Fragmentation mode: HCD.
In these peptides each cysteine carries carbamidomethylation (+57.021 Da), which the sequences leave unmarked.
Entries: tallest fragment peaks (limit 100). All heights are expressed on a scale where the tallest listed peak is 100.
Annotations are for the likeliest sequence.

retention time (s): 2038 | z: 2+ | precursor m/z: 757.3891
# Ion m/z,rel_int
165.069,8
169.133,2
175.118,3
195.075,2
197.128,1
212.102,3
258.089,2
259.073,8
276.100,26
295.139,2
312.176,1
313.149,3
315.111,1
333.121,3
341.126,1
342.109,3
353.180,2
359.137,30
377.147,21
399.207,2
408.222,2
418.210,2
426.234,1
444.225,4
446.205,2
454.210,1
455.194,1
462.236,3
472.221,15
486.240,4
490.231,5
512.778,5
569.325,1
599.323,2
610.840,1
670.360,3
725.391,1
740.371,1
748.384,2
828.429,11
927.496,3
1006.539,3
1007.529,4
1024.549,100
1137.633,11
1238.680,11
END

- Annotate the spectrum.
  169.133,PV-CO internal
175.118,y1
197.128,PV internal
212.102,b2-CH4SO
258.089,b2-H2O
259.073,b2-NH3
276.100,b2
312.176,y2
313.149,b3-CH4SO
359.137,b3-H2O
377.147,b3
399.207,y3
426.234,b4-CH4SO
462.236,a4
472.221,b4-H2O
486.240,y4
490.231,b4
512.778,y10²⁺
569.325,y11²⁺
599.323,y5
610.840,y12-H2O²⁺
670.360,y6
725.391,precursor-CH4SO²⁺
748.384,precursor-H2O²⁺
828.429,y8
927.496,y9
1006.539,y10-H2O
1007.529,y10-NH3
1024.549,y10
1137.633,y11
1238.680,y12

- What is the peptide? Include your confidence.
  M(ox)QTLPVASALSSHR 0.99